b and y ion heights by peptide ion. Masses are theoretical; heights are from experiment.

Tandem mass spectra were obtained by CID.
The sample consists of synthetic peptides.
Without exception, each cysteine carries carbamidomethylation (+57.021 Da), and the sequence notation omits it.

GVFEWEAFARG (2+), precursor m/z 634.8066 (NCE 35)
<pre>
232.140; 0.030 y2
303.178; 0.060 y3
304.166; 0.020 b3
418.706; 0.010 y7 2+
433.208; 0.040 b4
450.246; 0.130 y4
521.283; 0.120 y5
556.762; 0.100 y9 2+
597.291; 1.000 b10 2+
606.296; 0.140 y10 2+
619.287; 0.120 b5
650.326; 0.100 y6
748.330; 0.070 b6
819.367; 0.100 b7
836.405; 0.150 y7
965.448; 0.050 y8
966.436; 0.100 b8
1037.473; 0.080 b9
1112.516; 0.030 y9
</pre>

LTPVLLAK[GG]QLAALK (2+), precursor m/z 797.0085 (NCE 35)
<pre>
260.197; 0.020 y2
331.234; 0.100 y3
402.271; 0.080 y4
411.260; 0.020 b4
478.798; 0.010 y8 2+
515.355; 0.040 y5
524.344; 0.040 b5
591.882; 0.050 y10 2+
637.428; 0.050 b6
643.414; 0.080 y6
689.943; 1.000 y12 2+
708.465; 0.050 b7
740.466; 0.090 y13 2+
885.552; 0.120 y7
950.603; 0.040 b8
956.589; 0.180 y8
1069.673; 0.150 y9
1078.662; 0.020 b9
1182.757; 0.070 y10
1191.746; 0.060 b10
1262.783; 0.120 b11
1333.820; 0.040 b12
1378.878; 0.030 y12
1446.904; 0.100 b13
</pre>

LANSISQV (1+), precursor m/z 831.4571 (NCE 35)
<pre>
246.145; 0.012 y2
299.171; 0.086 b3
333.177; 0.136 y3
386.203; 0.148 b4
446.261; 0.086 y4
499.287; 0.901 b5
533.293; 0.173 y5
586.320; 0.321 b6
647.336; 0.309 y6
714.378; 1.000 b7
718.373; 0.025 y7
</pre>

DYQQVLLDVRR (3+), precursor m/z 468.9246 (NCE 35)
<pre>
215.648; 0.040 y3 2+
273.161; 0.030 y4 2+
279.098; 0.110 b2
329.703; 0.040 y5 2+
386.245; 0.100 y6 2+
407.156; 0.030 b3
435.780; 0.130 y7 2+
499.809; 0.350 y8 2+
535.215; 0.010 b4
563.838; 1.000 y9 2+
634.283; 0.020 b5
</pre>

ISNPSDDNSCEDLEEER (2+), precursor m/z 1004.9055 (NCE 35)
<pre>
304.162; 0.030 y2
315.166; 0.010 b3
433.204; 0.080 y3
499.251; 0.020 b5
562.247; 0.070 y4
614.278; 0.040 b6
640.757; 0.030 y10 2+
675.331; 0.100 y5
729.305; 0.050 b7
755.784; 0.020 y12 2+
790.358; 0.080 y6
799.300; 0.020 y13 2+
843.348; 0.040 b8
847.826; 1.000 y14 2+
904.847; 0.340 y15 2+
919.400; 0.100 y7
930.380; 0.130 b9
948.363; 0.030 y16 2+
1079.431; 0.080 y8
1090.411; 0.030 b10
1166.463; 0.110 y9
1219.453; 0.040 b11
1280.506; 0.110 y10
1334.480; 0.030 b12
1395.533; 0.090 y11
1447.564; 0.030 b13
1510.560; 0.050 y12
1576.607; 0.030 b14
1694.645; 0.060 y14
1705.649; 0.020 b15
</pre>

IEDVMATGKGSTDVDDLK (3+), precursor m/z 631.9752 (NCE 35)
<pre>
243.134; 0.080 b2
260.197; 0.030 y2
358.161; 0.060 b3
375.224; 0.010 y3
457.229; 0.040 b4
475.227; 0.010 y9 2+
539.275; 0.020 y10 2+
545.266; 0.010 b11 2+
567.786; 0.070 y11 2+
588.270; 0.040 b5
589.319; 0.040 y5
595.790; 0.010 b12 2+
618.309; 0.080 y12 2+
653.828; 0.100 y13 2+
659.307; 0.020 b6
704.346; 0.020 y6
719.348; 0.190 y14 2+
760.355; 0.020 b7
768.882; 0.120 y15 2+
805.394; 0.020 y7
817.376; 0.080 b8
826.396; 1.000 y16 2+
890.917; 0.240 y17 2+
892.426; 0.040 y8
949.447; 0.030 y9
</pre>

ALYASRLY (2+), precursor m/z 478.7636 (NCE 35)
<pre>
182.081; 0.200 y1
185.128; 0.250 b2
295.165; 0.120 y2
305.171; 0.020 y5 2+
331.685; 0.020 b6 2+
348.192; 0.250 b3
386.703; 0.610 y6 2+
388.227; 0.060 b7 2+
419.229; 0.170 b4
443.245; 0.040 y7 2+
451.266; 0.240 y3
506.261; 0.040 b5
538.298; 0.310 y4
609.336; 0.440 y5
662.362; 0.150 b6
772.399; 1.000 y6
775.446; 0.460 b7
</pre>

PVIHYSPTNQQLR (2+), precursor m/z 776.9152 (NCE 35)
<pre>
310.213; 0.030 b3
416.262; 0.030 y3
428.735; 0.040 y7 2+
447.271; 0.150 b4
448.237; 0.020 b8 2+
544.320; 0.030 y4
569.288; 0.020 b10 2+
610.335; 0.320 b5
622.313; 0.410 y10 2+
633.317; 0.010 b11 2+
658.363; 0.030 y5
678.855; 0.460 y11 2+
689.859; 0.020 b12 2+
697.367; 0.220 b6
728.389; 0.090 y12 2+
759.411; 0.260 y6
856.464; 0.530 y7
943.496; 1.000 y8
1009.510; 0.020 b9
1106.559; 0.610 y9
1137.569; 0.020 b10
1243.618; 0.170 y10
1356.702; 0.020 y11
1378.711; 0.050 b12
</pre>